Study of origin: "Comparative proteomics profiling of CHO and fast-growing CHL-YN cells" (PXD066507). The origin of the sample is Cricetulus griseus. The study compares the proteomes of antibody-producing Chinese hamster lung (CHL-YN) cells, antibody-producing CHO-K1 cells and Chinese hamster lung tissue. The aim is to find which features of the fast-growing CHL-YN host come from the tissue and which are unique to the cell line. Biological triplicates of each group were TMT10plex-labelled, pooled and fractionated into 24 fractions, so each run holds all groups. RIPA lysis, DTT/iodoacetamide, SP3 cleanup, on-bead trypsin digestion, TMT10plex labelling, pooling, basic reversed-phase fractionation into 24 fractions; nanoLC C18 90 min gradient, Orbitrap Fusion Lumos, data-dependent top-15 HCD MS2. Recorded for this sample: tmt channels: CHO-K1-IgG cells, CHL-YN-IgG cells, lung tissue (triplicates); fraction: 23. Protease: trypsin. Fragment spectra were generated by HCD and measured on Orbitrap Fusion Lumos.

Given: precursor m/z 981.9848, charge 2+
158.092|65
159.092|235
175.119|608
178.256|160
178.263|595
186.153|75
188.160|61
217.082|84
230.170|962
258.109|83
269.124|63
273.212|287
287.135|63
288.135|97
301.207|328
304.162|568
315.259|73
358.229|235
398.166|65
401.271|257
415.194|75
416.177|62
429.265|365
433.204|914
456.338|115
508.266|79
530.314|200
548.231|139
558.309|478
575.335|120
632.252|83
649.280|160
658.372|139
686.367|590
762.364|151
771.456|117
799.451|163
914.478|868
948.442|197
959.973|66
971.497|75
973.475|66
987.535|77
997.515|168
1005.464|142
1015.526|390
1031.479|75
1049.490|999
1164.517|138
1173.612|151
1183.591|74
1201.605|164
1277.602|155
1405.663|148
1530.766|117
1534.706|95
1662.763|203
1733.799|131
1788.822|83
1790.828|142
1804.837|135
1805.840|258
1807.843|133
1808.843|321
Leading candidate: [TMT6plex]-AGAEQLDTWLTDEER
How sure: 0.99
Mods: a TMT 6/10/11-plex tag on the N-terminus
Elemental formula: C81[13C]4H132N21[15N]O31
Monoisotopic mass: 1961.9533 Da
Share of listed intensity explained: 80%
Backbone bonds with an ion: 14 of 14
Residues the ladder does not order: none
Fragment ions:
y1: 175.119
y2: 304.162
y3: 433.204
y4: 548.231
y5: 649.280
y6: 762.364
y7: 948.442
y8: 1049.490
y9: 1164.517
y10: 1277.602
y11: 1405.663
y12: 1534.706
y14: 1662.763
b1: 301.207
b2: 358.229
b3: 429.265
b4: 558.309
b5: 686.367
b6: 799.451
b7: 914.478
b8: 1015.526
b9: 1201.605
b12: 1530.766
y1-NH3: 158.092
y2-NH3: 287.135
y3-H2O: 415.194
y3-NH3: 416.177
y5-NH3: 632.252
y8-H2O: 1031.479
b8-H2O: 997.515
b9-H2O: 1183.591
a1: 273.212
a3: 401.271
a4: 530.314
a5: 658.372
a6: 771.456
a8: 987.535
a9: 1173.612
precursor-NH3^2+: 973.475
int. DT: 217.082
int. EQ: 258.109
int. TW: 288.135
immonium W: 159.092
tag ion: 230.170